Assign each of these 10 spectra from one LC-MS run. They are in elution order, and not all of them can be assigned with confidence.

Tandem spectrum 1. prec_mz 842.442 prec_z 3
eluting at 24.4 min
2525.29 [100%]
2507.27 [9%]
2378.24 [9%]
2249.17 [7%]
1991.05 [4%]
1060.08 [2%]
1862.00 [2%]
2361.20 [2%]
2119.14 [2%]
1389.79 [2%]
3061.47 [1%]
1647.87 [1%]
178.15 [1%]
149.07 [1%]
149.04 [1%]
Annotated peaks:
1389.79 → b12
1647.87 → b14
1862.00 → b16
1991.05 → b17
2119.14 → b18
1060.08 → b18++
2378.24 → b20
2361.20 → b20-NH3
2525.29 → p
Rank 1: SRQVGKEKGKYKEETIEKMQE
Match probability: 0.90
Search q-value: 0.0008

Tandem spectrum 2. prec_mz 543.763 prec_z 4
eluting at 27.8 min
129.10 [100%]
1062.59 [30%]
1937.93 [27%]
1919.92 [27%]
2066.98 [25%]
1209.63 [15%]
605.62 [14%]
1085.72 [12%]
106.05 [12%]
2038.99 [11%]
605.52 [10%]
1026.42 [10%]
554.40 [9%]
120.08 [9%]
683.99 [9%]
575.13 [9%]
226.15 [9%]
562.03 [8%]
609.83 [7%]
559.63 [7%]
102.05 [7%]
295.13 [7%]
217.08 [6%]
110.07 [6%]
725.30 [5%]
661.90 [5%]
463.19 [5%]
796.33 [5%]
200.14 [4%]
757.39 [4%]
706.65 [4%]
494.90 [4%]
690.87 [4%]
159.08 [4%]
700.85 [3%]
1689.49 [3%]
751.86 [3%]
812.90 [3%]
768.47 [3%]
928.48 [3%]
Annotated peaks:
106.05 → y1
159.08 → b2
725.30 → b6
796.33 → b7
463.19 → b8++
1026.42 → b9
1937.93 → b17
2066.98 → b18
217.08 → y2-H2O
1919.92 → b17-H2O
2038.99 → a18
102.05 → imm E
110.07 → imm H
Rank 1: GTHEYHAETIKNVREATES
Match probability: 0.90
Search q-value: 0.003

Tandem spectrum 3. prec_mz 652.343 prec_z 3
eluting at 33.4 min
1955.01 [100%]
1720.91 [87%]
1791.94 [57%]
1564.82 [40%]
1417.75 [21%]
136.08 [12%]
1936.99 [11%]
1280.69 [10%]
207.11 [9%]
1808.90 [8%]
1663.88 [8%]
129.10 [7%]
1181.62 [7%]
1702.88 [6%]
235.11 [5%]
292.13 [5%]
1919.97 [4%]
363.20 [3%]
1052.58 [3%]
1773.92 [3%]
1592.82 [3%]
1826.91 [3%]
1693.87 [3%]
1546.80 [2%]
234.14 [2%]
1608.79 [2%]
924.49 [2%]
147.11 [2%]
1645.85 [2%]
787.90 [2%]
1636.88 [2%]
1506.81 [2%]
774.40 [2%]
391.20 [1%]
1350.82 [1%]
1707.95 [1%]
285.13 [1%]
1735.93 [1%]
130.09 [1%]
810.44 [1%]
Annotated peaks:
147.11 → y1
234.14 → y2
810.44 → y7
924.49 → y8
1052.58 → y9
1181.62 → y10
1280.69 → y11
1417.75 → y12
1564.82 → y13
1663.88 → y14
1720.91 → y15
1791.94 → y16
235.11 → b2
292.13 → b3
391.20 → b4
1608.79 → b14
1808.90 → b16
129.10 → y1-H2O
130.09 → y1-NH3
1546.80 → y13-H2O
1702.88 → y15-H2O
1773.92 → y16-H2O
207.11 → a2
363.20 → a4
1955.01 → p
285.13 → internal FH
136.08 → imm Y
Rank 1: YAGVFHVEKNGRYSISK
Match probability: 0.99
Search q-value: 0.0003
Source protein: CD44 antigen (CD44, Q29423)

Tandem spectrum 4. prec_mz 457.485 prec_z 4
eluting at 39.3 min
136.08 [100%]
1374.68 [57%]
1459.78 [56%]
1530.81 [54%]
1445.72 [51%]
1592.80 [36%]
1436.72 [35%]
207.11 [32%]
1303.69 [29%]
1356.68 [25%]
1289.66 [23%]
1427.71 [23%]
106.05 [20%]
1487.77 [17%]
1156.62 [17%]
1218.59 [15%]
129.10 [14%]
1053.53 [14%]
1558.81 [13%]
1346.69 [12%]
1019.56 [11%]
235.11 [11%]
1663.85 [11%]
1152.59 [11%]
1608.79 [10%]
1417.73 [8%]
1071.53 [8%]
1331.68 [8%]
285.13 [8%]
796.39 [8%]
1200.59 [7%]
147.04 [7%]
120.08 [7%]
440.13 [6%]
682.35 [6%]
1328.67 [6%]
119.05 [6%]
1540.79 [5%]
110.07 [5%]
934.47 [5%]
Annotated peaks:
106.05 → y1
682.35 → y6
796.39 → y7
1053.53 → y9
1152.59 → y10
1289.66 → y11
1436.72 → y12
1592.80 → y14
1663.85 → y15
235.11 → b2
1608.79 → b14
207.11 → a2
285.13 → internal FH
110.07 → imm H
120.08 → imm F
136.08 → imm Y
Rank 1: YAGVFHVEKNGRYSIS
Match probability: 0.99
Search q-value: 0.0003
Source protein: CD44 antigen (CD44, Q29423)

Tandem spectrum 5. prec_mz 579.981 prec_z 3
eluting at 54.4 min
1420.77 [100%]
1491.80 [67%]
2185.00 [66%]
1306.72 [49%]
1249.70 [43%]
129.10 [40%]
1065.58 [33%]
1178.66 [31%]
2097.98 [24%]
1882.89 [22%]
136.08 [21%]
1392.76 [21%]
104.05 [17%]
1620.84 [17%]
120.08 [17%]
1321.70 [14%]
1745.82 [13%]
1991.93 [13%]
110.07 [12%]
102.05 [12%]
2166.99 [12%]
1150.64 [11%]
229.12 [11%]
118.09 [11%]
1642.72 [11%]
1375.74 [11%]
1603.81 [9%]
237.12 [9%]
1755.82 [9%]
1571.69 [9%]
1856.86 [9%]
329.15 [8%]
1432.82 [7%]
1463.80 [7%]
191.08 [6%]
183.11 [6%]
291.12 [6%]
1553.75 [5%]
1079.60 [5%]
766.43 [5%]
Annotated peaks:
118.09 → y1
766.43 → b6
1065.58 → b9
1178.66 → b10
1249.70 → b11
1306.72 → b12
1420.77 → b13
1491.80 → b14
1620.84 → b15
229.12 → y2-H2O
1603.81 → b15-NH3
1463.80 → a14
102.05 → imm E
110.07 → imm H
136.08 → imm Y
Rank 1: VPLYRHIADLAGNAEV
Match probability: 0.99
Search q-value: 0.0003
Source protein: Alpha-enolase (ENO1, Q9XSJ4)

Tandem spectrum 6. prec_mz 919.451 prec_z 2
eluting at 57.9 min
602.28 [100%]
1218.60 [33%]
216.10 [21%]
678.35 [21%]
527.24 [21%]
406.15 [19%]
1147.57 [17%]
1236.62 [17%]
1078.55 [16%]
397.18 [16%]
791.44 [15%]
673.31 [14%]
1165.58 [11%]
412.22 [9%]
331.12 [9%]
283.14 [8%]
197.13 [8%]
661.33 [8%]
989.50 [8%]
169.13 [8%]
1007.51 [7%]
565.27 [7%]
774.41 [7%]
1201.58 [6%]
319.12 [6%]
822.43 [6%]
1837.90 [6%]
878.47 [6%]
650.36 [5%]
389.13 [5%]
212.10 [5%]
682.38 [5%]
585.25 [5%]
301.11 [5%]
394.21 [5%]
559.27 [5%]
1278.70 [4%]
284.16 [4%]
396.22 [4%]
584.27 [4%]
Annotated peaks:
319.12 → y3
406.15 → y4
602.28 → y6
673.31 → y7
212.10 → b2
283.14 → b3
397.18 → b4
565.27 → b6
678.35 → b7
791.44 → b8
878.47 → b9
1007.51 → b10
1078.55 → b11
1165.58 → b12
1236.62 → b13
301.11 → y3-H2O
389.13 → y4-NH3
584.27 → y6-H2O
585.25 → y6-NH3
661.33 → b7-NH3
774.41 → b8-NH3
989.50 → b10-H2O
1147.57 → b12-H2O
1218.60 → b13-H2O
650.36 → a7
1837.90 → p
169.13 → internal PV-CO
197.13 → internal PV
216.10 → internal SQ
284.16 → internal PVS
331.12 → internal SQD
396.22 → internal NPAI
412.22 → internal PVSQ
527.24 → internal PVSQD
Rank 1: NPANPAILSEASAPVSQDG
Match probability: 0.99
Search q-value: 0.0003
Source protein: Syndecan binding protein (SDCBP, A0AAA9SP21)

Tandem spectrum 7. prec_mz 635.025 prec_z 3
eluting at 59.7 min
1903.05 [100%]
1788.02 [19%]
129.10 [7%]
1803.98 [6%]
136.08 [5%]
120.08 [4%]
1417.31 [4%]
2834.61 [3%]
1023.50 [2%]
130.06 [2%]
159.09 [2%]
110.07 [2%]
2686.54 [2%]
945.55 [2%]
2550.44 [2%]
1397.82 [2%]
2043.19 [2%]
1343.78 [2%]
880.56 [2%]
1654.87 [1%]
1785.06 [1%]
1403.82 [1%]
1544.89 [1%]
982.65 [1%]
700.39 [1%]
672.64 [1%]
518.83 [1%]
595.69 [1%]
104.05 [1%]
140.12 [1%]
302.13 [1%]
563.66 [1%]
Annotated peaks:
880.56 → y8
518.83 → y9++
1397.82 → y12
1544.89 → y13
1788.02 → y15
1023.50 → b8
1654.87 → b14-H2O
1903.05 → p
120.08 → imm F
Rank 1: DSRFVFDRPLPVSRLV
Match probability: 0.90
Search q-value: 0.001
Source protein: Proteasome subunit alpha type-1 (PSMA1, Q3T0X5)

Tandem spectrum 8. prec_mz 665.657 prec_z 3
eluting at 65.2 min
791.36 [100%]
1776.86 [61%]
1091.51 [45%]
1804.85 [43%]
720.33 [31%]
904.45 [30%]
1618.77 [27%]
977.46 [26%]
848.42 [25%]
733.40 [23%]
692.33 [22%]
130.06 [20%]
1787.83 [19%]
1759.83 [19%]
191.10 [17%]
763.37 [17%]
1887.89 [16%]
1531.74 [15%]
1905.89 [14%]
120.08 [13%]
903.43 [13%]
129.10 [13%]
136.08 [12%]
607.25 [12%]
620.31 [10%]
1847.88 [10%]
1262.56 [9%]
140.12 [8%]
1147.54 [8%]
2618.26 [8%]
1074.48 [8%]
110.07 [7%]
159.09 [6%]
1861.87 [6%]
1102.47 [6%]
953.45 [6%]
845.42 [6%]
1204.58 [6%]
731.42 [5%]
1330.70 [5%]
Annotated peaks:
191.10 → y2
620.31 → y5
733.40 → y6
848.42 → y7
977.46 → y8
1091.51 → y9
1204.58 → y10
607.25 → b5
720.33 → b6
791.36 → b7
904.45 → b8
1147.54 → b10
1262.56 → b11
1531.74 → b13
1618.77 → b14
1804.85 → b15
1905.89 → b16
953.45 → b16++
1074.48 → y9-NH3
903.43 → y15-NH3++
1787.83 → b15-NH3
1887.89 → b16-H2O
692.33 → a6
763.37 → a7
1776.86 → a15
136.08 → imm Y
159.09 → imm W
Rank 1: DGRDYLALNEDLRSWTA
Match probability: 0.50
Runners-up: DGRDYIALNEDLRSWTA [0.50]

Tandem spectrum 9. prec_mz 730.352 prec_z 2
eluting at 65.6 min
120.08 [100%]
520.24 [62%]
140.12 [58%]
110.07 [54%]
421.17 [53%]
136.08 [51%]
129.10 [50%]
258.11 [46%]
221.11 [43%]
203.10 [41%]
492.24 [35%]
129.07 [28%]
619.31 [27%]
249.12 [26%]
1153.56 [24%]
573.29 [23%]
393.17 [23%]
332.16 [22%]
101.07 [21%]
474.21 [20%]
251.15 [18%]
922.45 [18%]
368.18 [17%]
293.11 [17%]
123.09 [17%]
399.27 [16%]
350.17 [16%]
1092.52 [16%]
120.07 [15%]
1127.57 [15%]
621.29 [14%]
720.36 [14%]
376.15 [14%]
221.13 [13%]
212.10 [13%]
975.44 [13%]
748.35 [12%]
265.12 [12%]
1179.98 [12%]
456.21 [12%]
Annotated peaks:
120.07 → y1
221.11 → y2
368.18 → y3
129.07 → b2
258.11 → b3
421.17 → b4
520.24 → b5
619.31 → b6
748.35 → b7
1092.52 → b11
203.10 → y2-H2O
350.17 → y3-H2O
922.45 → y9-H2O
975.44 → b10-H2O
101.07 → a2
393.17 → a4
492.24 → a5
720.36 → a7
221.13 → internal FT-CO
249.12 → internal FT
265.12 → internal EY-CO
293.11 → internal EY
120.08 → imm F
136.08 → imm Y
Rank 1: GAEYVVESTGVFTT
Match probability: 0.99
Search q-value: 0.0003

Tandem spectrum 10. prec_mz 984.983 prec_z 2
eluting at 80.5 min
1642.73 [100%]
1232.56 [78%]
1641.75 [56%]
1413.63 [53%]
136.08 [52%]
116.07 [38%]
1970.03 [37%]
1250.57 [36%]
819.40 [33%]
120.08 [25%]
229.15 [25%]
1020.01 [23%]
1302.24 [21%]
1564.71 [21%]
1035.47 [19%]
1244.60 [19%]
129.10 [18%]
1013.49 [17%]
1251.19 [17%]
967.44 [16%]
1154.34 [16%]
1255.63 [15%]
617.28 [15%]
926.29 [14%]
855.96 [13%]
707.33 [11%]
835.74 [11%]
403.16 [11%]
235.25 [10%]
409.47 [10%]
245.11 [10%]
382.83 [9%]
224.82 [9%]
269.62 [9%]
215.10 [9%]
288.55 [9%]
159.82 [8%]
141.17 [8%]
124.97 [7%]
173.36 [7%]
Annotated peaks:
116.07 → y1
229.15 → y2
819.40 → b7
1035.47 → b9
1250.57 → b11
1413.63 → b12
707.33 → b12++
1641.75 → b14
1232.56 → b11-H2O
215.10 → internal DV
120.08 → imm F
136.08 → imm Y
Rank 1: [Gln->pyro-Glu]-QDGFKFLTDQSYIDVLP
Match probability: 0.90
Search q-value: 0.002
Source protein: Hepatocyte growth factor receptor (MET, Q769I5)

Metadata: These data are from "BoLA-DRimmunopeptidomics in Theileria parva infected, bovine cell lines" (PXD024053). Species sampled: Bos taurus. No protease step here; the peptides were measured undigested.